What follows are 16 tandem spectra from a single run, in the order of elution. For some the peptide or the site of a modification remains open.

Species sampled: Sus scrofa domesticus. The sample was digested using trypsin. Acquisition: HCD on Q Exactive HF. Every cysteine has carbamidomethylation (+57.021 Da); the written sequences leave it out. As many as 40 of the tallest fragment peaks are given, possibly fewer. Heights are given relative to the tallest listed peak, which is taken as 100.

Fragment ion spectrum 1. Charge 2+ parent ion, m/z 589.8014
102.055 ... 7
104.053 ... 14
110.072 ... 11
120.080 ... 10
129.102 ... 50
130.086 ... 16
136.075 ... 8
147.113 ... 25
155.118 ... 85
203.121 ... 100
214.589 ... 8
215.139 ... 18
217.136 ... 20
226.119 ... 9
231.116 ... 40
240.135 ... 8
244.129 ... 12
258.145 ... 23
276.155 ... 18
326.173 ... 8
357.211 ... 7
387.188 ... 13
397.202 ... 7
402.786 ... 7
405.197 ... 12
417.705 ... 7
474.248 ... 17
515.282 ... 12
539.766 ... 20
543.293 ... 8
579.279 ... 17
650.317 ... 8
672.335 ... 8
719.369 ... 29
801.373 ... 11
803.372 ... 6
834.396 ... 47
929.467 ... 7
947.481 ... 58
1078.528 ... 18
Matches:
1. VMLDKWEEK via the M+1 peak	secure, 99%
Modifications: none
Intensity explained: 68%
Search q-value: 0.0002
Peak labels: 147.11 is y(1); 276.16 is y(2); 405.20 is y(3); 719.37 is y(5); 834.40 is y(6); 417.71 is y(6)^2; 947.48 is y(7); 474.25 is y(7)^2; 1078.53 is y(8); 539.77 is y(8)^2; 231.12 is b(2); 129.10 is y(1)-H2O; 130.09 is y(1)-NH3; 258.15 is y(2)-H2O; 387.19 is y(3)-H2O; 929.47 is y(7)-H2O; 203.12 is a(2); 244.13 is DK internal; 357.21 is LDK internal; 543.29 is LDKW internal; 102.06 is imm. E; 104.05 is imm. M

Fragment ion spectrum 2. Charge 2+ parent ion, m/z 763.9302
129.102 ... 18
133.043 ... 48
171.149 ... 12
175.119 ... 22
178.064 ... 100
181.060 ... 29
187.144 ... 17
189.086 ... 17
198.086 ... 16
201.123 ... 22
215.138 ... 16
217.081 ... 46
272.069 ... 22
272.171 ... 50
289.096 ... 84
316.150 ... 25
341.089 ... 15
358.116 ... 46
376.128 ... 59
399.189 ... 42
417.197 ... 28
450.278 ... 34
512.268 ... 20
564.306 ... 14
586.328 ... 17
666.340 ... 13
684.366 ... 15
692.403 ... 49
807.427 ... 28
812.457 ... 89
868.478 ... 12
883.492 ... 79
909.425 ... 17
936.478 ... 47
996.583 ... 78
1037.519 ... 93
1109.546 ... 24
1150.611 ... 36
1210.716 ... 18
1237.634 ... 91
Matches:
1. SEVTILAPVTRPDK via the M+1 peak	probable, 90%
Modifications: none
Intensity explained: 30%
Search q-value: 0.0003
Peak labels: 812.46 is y(7); 883.49 is y(8); 996.58 is y(9); 1210.72 is y(11); 217.08 is b(2); 316.15 is b(3); 417.20 is b(4); 129.10 is y(1)-H2O; 399.19 is b(4)-H2O; 512.27 is b(5)-H2O; 189.09 is a(2)

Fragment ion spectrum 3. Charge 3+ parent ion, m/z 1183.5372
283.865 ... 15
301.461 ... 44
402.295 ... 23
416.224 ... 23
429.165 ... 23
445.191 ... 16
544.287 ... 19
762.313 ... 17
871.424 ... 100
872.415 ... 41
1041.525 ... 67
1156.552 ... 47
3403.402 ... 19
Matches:
1. VSEETESQQQWDTSKGEQVSQN(deam)GLPTEQGSPR via the M+1 peak	uncertain, 60%
2. none of these	uncertain, 40%
Peak labels: 416.22 is y(4); 544.29 is y(5); 871.42 is y(8); 1041.53 is y(10); 1156.55 is y(11); 445.19 is b(4); 762.31 is b(7)

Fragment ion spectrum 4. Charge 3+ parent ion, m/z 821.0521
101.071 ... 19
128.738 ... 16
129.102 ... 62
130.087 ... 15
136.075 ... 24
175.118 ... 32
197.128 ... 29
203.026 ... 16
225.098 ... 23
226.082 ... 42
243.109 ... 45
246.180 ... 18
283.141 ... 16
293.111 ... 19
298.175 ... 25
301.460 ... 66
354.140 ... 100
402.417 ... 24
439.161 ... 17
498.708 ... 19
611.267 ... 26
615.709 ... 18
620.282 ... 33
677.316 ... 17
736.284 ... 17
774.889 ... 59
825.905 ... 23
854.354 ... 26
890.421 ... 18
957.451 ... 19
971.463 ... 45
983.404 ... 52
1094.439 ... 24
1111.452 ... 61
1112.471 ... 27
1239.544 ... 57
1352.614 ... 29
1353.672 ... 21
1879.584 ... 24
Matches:
1. QNQFYETPVIKQENESGYER via the M+2 peak	favoured, 75%
2. QNQ(deam)FYETPVIKQENESGYER via the M+1 peak	outside chance, 10%
3. none of these	outside chance, 15%
Peak labels (first sequence): 175.12 is y(1); 611.27 is y(5); 854.35 is y(7); 983.40 is y(8); 1111.45 is y(9); 1239.54 is y(10); 620.28 is y(10)^2; 774.89 is y(13)^2; 971.46 is y(16)^2; 243.11 is b(2); 1094.44 is y(9)-NH3; 225.10 is b(2)-H2O; 226.08 is b(2)-NH3; 354.14 is b(3)-NH3; 101.07 is a(1); 197.13 is PV internal; 293.11 is YE internal; 298.18 is TPV internal; 136.08 is imm. Y

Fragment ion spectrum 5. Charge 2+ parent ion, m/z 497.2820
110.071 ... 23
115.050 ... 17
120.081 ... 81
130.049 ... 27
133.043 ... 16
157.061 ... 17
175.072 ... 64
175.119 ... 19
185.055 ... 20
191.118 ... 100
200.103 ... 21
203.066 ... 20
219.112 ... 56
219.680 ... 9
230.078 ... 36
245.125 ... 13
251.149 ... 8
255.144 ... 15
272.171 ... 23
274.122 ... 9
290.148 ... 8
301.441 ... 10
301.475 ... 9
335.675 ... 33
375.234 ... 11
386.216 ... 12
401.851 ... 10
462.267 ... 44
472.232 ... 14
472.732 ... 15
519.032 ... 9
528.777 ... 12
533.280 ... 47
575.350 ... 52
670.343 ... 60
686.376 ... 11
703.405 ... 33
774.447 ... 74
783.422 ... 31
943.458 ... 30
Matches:
1. AFAQLSLSR via the M+1 peak	secure, 99%
Modifications: none
Intensity explained: 47%
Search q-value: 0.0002
Peak labels: 175.12 is y(1); 375.23 is y(3); 462.27 is y(4); 575.35 is y(5); 703.41 is y(6); 774.45 is y(7); 219.11 is b(2); 290.15 is b(3); 245.13 is y(2)-NH3; 686.38 is y(6)-NH3; 191.12 is a(2); 200.10 is AQ internal; 120.08 is imm. F

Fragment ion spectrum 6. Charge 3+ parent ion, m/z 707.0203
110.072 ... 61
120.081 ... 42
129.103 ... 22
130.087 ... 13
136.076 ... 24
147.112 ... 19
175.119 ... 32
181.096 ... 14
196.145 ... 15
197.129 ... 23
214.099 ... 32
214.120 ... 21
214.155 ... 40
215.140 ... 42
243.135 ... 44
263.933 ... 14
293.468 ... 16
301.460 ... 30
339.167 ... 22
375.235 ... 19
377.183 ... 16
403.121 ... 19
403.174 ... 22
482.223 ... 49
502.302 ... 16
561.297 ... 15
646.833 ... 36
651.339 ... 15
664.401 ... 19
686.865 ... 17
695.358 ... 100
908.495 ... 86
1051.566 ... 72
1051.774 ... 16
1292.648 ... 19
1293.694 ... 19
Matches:
1. LEEPTSAPPTADPLHADSLR via the M+2 peak	probable, 90%
Modifications: none
Intensity explained: 47%
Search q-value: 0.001
Peak labels: 175.12 is y(1); 375.24 is y(3); 561.30 is y(5); 908.50 is y(8); 1292.65 is y(12); 646.83 is y(12)^2; 695.36 is y(13)^2; 243.14 is b(2); 215.14 is a(2); 482.22 is PPTAD internal; 110.07 is imm. H

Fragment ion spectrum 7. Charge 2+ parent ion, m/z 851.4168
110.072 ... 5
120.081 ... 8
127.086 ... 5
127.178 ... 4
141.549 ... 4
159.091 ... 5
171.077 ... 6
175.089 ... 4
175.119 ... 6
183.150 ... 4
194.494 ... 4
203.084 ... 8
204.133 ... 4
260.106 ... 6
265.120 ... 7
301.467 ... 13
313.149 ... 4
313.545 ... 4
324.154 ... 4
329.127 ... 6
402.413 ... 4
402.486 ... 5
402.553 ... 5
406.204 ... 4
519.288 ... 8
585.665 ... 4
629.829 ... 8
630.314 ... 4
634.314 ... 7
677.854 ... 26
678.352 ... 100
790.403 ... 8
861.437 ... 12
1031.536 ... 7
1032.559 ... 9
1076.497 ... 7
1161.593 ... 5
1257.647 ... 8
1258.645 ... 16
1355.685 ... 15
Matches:
1. AMGSPPEGLAGVDISSGR via the M+1 peak	secure, 99%
Modifications: none
Intensity explained: 60%
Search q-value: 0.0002
Peak labels: 175.12 is y(1); 406.20 is y(4); 519.29 is y(5); 634.31 is y(6); 790.40 is y(8); 861.44 is y(9); 1257.65 is y(13); 677.85 is y(14)^2; 203.08 is b(2); 260.11 is b(3); 329.13 is b(4)-H2O; 175.09 is a(2); 324.15 is PPE internal; 678.35 is y(14)^2 M+1; 1258.65 is y(13) M+1

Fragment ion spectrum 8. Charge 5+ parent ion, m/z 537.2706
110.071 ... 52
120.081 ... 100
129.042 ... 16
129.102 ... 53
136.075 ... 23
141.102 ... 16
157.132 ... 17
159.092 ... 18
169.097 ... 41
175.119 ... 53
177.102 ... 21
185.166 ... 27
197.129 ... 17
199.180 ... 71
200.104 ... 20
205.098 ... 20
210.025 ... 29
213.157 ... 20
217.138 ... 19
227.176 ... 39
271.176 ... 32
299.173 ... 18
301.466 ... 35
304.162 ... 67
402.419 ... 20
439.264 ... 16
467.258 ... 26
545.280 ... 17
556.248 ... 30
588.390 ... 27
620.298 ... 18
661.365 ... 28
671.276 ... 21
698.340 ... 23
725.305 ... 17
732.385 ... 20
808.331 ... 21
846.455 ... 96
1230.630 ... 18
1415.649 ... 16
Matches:
1. AAGVPALGFSPMNHTPVLLHDHDER via the M+1 peak	probable, 85%
2. none of these	outside chance, 15%
Modifications: none
Intensity explained: 38%
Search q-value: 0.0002
Peak labels: 175.12 is y(1); 304.16 is y(2); 556.25 is y(4); 671.28 is y(5); 808.33 is y(6); 1230.63 is y(10); 200.10 is b(3); 299.17 is b(4); 467.26 is b(6); 271.18 is a(4); 439.26 is a(6); 110.07 is imm. H; 120.08 is imm. F

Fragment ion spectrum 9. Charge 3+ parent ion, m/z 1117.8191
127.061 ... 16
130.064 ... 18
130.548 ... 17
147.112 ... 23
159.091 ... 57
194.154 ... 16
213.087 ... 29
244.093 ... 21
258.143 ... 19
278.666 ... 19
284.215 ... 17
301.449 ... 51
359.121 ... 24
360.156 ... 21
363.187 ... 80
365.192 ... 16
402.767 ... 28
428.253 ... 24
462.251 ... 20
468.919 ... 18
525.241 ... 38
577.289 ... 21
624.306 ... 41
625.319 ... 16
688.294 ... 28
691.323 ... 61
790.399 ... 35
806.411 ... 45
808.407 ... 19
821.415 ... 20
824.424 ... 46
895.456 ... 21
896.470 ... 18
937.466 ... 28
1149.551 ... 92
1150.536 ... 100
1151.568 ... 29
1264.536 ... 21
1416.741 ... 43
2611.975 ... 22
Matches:
1. ASAGHTVSIAQDDGGADDWETDPDFVNDVSEK via the M+3 peak	probable, 85%
2. none of these	outside chance, 15%
Modifications: none
Intensity explained: 59%
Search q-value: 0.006
Peak labels: 147.11 is y(1); 363.19 is y(3); 462.25 is y(4); 577.29 is y(5); 691.32 is y(6); 790.40 is y(7); 937.47 is y(8); 1149.55 is y(10); 525.24 is b(6); 624.31 is b(7); 824.42 is b(9); 895.46 is b(10); 258.14 is y(2)-H2O; 806.41 is b(9)-H2O; 213.09 is DP internal; 244.09 is QD internal; 359.12 is QDD internal; 360.16 is PDF internal; 688.29 is PDFVND internal; 159.09 is imm. W

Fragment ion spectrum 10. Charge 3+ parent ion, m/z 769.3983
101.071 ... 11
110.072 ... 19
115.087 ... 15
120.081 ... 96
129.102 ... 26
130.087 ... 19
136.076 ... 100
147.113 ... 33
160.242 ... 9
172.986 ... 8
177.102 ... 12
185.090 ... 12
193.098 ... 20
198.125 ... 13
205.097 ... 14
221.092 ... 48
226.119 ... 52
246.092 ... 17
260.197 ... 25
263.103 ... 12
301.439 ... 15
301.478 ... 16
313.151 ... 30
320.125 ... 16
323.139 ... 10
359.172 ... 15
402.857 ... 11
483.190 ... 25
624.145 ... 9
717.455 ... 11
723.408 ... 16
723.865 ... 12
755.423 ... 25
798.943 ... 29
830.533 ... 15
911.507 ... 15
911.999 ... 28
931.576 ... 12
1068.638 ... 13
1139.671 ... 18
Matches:
1. YGFDPQSPLCAHTILSGTVIK via the M+2 peak	secure, 99%
Modifications: only the fixed ones
Intensity explained: 79%
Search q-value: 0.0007
Protein: Cellular repressor of E1A stimulateds 1 (CREG1, A0A8D0MT82)
Peak labels: 147.11 is y(1); 260.20 is y(2); 717.46 is y(7); 830.53 is y(8); 931.58 is y(9); 1068.64 is y(10); 1139.67 is y(11); 755.42 is y(14)^2; 798.94 is y(15)^2; 911.51 is y(17)^2; 221.09 is b(2); 483.19 is b(4); 129.10 is y(1)-H2O; 130.09 is y(1)-NH3; 193.10 is a(2); 177.10 is GF-CO internal; 198.13 is PQ-CO internal; 205.10 is GF internal; 226.12 is PQ internal; 263.10 is FD internal; 313.15 is PQS internal; 320.13 is GFD internal; 101.07 is imm. Q; 110.07 is imm. H; 120.08 is imm. F; 136.08 is imm. Y

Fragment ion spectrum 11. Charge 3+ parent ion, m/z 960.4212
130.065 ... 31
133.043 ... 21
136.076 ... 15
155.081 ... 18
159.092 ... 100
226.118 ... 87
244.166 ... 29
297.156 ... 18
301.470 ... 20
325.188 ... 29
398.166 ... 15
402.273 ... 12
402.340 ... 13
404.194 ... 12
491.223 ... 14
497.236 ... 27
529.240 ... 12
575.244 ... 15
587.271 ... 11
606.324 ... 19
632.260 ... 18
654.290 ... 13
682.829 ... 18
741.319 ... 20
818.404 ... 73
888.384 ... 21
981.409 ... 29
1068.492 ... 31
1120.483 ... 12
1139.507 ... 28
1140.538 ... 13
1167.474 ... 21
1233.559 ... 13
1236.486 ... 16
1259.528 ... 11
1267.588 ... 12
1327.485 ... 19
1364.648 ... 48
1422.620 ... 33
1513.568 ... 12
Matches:
1. TRDGSDYEGWCWPGAASYPDFTNPK via the M+2 peak	probable, 90%
Modifications: only the fixed ones
Intensity explained: 63%
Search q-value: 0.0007
Peak labels: 244.17 is y(2); 606.32 is y(5); 818.40 is y(7); 1068.49 is y(9); 1267.59 is y(12); 1364.65 is y(13); 682.83 is y(13)^2; 632.26 is b(6); 398.17 is b(7)^2; 981.41 is b(9); 1167.47 is b(10); 1327.49 is b(11); 1513.57 is b(12); 575.24 is b(10)-H2O^2; 155.08 is PG internal; 226.12 is PGA internal; 297.16 is PGAA internal; 133.04 is imm. C(cam); 136.08 is imm. Y; 159.09 is imm. W

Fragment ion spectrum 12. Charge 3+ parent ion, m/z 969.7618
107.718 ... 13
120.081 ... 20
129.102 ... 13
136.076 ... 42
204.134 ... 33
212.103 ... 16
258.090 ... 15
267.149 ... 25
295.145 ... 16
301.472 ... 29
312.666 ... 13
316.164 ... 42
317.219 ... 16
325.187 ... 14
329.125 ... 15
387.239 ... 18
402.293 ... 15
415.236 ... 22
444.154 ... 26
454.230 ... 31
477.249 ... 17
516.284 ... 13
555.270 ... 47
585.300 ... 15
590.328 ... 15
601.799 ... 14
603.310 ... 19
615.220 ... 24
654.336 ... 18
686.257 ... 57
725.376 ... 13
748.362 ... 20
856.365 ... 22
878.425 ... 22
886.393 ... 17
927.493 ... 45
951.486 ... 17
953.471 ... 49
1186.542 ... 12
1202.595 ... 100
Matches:
1. FFSQSCVPCADGNAYPNLCQLCIGK via the M+1 peak	probable, 85%
2. FFSQSCVPCADGN(deam)AYPNLCQLCIGK	outside chance, 5%
Modifications: only the fixed ones
Intensity explained: 44%
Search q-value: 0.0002
Peak labels (first sequence): 204.13 is y(2); 317.22 is y(3); 477.25 is y(4); 590.33 is y(5); 878.43 is y(7); 1202.60 is y(10); 601.80 is y(10)^2; 295.15 is b(2); 856.37 is b(7); 129.10 is y(1)-H2O; 267.15 is a(2); 325.19 is PNL internal; 329.13 is PCA internal; 444.15 is PCAD internal; 615.22 is PCADGN internal; 120.08 is imm. F; 136.08 is imm. Y

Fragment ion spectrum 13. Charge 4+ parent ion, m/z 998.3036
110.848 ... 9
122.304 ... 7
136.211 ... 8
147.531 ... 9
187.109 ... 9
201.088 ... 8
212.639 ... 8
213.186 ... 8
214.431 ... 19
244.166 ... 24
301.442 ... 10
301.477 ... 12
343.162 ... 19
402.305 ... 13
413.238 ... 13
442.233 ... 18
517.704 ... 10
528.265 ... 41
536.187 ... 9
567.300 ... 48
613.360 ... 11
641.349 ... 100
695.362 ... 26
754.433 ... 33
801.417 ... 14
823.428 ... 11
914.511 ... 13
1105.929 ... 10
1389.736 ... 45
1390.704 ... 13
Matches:
1. LNDVLLLQLDRPATLNTQVAVAQLPQQDQLLPHGTR via the M+1 peak	uncertain, 55%
2. none of these	uncertain, 45%
Peak labels: 567.30 is y(5); 1389.74 is y(12); 695.36 is y(12)^2; 343.16 is b(3); 442.23 is b(4)

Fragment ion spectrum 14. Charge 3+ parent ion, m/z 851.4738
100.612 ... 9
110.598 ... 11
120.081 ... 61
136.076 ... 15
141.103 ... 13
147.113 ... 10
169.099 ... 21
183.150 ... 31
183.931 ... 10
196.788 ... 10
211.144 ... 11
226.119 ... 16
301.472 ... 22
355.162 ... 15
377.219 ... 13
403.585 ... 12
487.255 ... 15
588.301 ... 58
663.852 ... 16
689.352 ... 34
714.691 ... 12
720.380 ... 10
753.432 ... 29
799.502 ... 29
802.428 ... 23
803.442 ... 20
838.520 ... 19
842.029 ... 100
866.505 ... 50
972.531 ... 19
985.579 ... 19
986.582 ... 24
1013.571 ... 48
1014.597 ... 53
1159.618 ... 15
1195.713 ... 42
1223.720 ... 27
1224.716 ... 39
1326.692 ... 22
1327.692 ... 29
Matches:
1. ERPISLGIFPLPAGEGLLTPDTQK via the M+3 peak	probable, 90%
Modifications: none
Intensity explained: 64%
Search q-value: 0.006
Protein: C-Jun-amino-terminal kinase-interacting protein 4 (SPAG9, A0A0B8RZ38)
Peak labels: 147.11 is y(1); 588.30 is y(5); 689.35 is y(6); 802.43 is y(7); 972.53 is y(9); 1326.69 is y(13); 663.85 is y(13)^2; 720.38 is y(14)^2; 753.43 is b(7); 377.22 is b(7)^2; 866.51 is b(8); 1013.57 is b(9); 1223.72 is b(11); 838.52 is a(8); 985.58 is a(9); 141.10 is PA-CO internal; 169.10 is PA internal; 183.15 is PI-CO internal; 211.14 is PI internal; 226.12 is PAG internal; 355.16 is PAGE internal; 120.08 is imm. F; 986.58 is a(9) M+1; 1224.72 is b(11) M+1; 1327.69 is y(13) M+1

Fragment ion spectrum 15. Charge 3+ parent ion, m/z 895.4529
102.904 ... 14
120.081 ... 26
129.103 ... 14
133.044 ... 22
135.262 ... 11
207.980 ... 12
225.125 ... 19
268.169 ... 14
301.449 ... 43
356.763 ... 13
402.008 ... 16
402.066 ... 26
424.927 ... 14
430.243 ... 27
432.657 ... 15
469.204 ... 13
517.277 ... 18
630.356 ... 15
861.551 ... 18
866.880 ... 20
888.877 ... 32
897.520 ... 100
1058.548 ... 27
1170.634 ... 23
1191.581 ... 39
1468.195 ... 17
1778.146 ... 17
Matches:
1. ELDLGSNGLGDAGIAELCPGLLSPASR via the M+2 peak	uncertain, 55%
2. ELDLGSN(deam)GLGDAGIAELCPGLLSPASR via the M+1 peak	outside chance, 5%
3. none of these	uncertain, 40%
Peak labels (first sequence): 430.24 is y(4); 517.28 is y(5); 630.36 is y(6); 897.52 is y(9); 1170.63 is y(11); 225.13 is b(2)-H2O; 268.17 is PGL internal; 133.04 is imm. C(cam)

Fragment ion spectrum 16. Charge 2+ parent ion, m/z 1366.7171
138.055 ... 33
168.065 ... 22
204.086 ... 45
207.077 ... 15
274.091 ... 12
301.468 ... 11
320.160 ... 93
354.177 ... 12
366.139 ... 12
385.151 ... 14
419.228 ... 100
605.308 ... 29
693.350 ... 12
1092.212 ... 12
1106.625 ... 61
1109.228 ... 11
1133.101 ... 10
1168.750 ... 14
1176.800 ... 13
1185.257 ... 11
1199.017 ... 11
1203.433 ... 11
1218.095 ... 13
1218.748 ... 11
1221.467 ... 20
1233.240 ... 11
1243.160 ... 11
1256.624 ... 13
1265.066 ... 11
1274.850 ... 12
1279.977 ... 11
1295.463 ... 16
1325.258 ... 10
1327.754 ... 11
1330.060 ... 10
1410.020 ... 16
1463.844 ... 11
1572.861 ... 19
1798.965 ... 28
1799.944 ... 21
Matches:
1. (carb)-YLVWESLPEPGQAIPTYAVTSVLR	uncertain, 40%
2. none of these	uncertain, 60%
Peak labels: 1106.63 is y(10); 1572.86 is y(15); 1798.97 is y(17); 207.08 is b(1); 320.16 is b(2); 419.23 is b(3); 605.31 is b(4); 354.18 is PGQA internal